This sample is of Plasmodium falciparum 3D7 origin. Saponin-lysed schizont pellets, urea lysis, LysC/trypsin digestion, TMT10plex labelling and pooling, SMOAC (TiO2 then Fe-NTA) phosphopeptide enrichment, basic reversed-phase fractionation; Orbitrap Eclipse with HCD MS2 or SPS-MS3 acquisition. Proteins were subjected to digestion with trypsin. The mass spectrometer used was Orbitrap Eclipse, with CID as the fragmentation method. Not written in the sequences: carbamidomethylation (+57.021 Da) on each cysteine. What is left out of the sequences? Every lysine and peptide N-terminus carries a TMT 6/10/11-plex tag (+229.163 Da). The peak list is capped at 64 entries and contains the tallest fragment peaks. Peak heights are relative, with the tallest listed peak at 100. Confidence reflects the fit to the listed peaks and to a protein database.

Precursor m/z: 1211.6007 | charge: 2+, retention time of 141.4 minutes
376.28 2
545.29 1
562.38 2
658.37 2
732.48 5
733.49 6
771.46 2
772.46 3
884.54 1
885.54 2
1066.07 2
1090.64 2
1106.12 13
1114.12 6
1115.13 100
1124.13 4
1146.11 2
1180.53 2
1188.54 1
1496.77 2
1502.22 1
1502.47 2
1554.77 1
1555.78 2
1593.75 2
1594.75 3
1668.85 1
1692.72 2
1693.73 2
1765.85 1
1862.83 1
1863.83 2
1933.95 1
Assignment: NSNIILS(+79.97)S(+79.97)DEIDGISVK
Match confidence: high, 90%
Monoisotopic mass: 2421.1847 Da | Precursor mass error: +0.9 ppm | Species: Plasmodium falciparum | Neutral mass: 2421.187 Da
Ion assignments:
y(1): 376.28
b(3): 545.29
y(3): 562.38
b(4): 658.37
y(5): 732.48
b(5): 771.46
b(6): 884.54